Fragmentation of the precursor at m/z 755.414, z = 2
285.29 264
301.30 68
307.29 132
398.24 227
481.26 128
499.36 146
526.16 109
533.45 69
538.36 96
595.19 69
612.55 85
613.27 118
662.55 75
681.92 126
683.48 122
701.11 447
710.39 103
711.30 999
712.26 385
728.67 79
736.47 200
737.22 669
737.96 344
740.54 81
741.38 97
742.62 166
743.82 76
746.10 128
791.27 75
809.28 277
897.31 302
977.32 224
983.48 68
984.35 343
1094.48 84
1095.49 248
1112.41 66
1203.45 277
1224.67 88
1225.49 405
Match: FHIQSPVPAPEPGK[Label:13C(6)] (prob. 99%)
PTMs: a heavy SILAC label on K14
Elemental formula: C64[13C]6H106N18O19
Monoisotopic mass: 1508.8083 Da
Matched intensity: 47%
Bonds covered: 9 of 13
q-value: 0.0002
Precursor neutral mass: 1508.813 Da
Residues whose order the peaks leave open: P8-A9, P10-E11, P12-K14
Assigned peaks: 307.29 [y3], 398.24 [b3], 526.16 [b4], 533.45 [y5], 595.19 [b5-H2O], 613.27 [b5 or y12 2+], 681.92 [y13 2+], 701.11 [y7], 710.39 [b6], 746.10 [p-H2O 2+], 791.27 [b7-H2O], 809.28 [b7], 897.31 [y9], 977.32 [b9], 984.35 [y10], 1094.48 [y11-H2O], 1095.49 [y11-NH3], 1112.41 [y11], 1203.45 [b11], 1225.49 [y12]

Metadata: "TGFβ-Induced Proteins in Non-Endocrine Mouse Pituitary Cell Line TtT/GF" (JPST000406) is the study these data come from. Biological source: Mus musculus. Recorded for this sample: strain: TtT/GF; material: cultured cells; silac mix: vehicle (light) and SB431542 TGFβ receptor I inhibitor (heavy); fraction: fraction 13. Digestion enzyme: trypsin. Recorded on LTQ Orbitrap. Fragments were measured at unit resolution, so match them within 0.5 m/z.